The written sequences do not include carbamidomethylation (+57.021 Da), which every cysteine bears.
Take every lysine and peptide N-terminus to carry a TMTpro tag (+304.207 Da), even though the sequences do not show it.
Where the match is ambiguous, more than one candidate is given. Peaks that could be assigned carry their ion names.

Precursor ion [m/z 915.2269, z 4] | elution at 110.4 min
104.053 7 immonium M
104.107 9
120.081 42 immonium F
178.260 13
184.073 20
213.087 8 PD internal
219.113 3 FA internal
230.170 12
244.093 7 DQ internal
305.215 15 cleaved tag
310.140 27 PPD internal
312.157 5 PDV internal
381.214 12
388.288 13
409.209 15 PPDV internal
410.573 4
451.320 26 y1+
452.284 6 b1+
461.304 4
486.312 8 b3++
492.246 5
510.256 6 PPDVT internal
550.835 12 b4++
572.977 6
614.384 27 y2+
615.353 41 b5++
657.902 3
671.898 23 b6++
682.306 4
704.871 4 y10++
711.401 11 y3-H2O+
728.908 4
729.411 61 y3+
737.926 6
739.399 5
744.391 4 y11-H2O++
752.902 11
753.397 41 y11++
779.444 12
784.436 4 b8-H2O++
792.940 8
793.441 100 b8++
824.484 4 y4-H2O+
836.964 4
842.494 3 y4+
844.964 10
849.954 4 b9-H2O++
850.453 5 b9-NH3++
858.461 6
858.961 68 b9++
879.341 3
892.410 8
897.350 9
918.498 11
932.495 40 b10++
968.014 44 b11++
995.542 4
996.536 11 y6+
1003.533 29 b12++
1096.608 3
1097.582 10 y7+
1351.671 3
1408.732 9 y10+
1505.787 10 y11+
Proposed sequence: FSKEEIDQMFAAFPPDVTGN(-17.03)LDYK (0.70)
Observed mass: 3656.878 Da

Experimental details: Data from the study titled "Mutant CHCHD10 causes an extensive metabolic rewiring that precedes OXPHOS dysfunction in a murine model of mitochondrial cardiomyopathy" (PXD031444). The sample is from Mus musculus. The sample: material: heart. The protease here was trypsin. Spectra were recorded on Orbitrap Fusion Lumos using HCD fragmentation.